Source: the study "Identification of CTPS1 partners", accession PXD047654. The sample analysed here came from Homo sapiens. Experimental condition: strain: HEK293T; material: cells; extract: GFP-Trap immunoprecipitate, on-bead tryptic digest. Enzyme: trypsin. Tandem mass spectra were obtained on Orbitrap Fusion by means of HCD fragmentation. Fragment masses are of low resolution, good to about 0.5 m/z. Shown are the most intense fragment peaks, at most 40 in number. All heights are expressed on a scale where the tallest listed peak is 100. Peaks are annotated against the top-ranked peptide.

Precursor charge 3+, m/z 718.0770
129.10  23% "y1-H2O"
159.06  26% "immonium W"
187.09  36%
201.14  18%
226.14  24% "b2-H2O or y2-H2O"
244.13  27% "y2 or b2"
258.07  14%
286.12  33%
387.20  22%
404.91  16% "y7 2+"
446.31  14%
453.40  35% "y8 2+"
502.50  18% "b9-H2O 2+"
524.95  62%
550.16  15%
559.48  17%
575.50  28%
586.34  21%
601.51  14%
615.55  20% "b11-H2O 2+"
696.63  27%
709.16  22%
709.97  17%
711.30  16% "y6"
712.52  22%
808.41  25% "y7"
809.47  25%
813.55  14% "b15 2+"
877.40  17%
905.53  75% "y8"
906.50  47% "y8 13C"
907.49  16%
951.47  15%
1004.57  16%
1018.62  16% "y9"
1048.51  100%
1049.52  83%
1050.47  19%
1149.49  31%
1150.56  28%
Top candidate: QDPKLPVDKILPPPSPWPK 0.90
Modified residues: none; Mass error: -0.0 ppm; Bond coverage: 5 of 18; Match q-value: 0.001; Source protein: ADP-ribosylation factor-binding protein GGA2 (GGA2, Q9UJY4); Location: 163-181; Observed mass: 2151.209 Da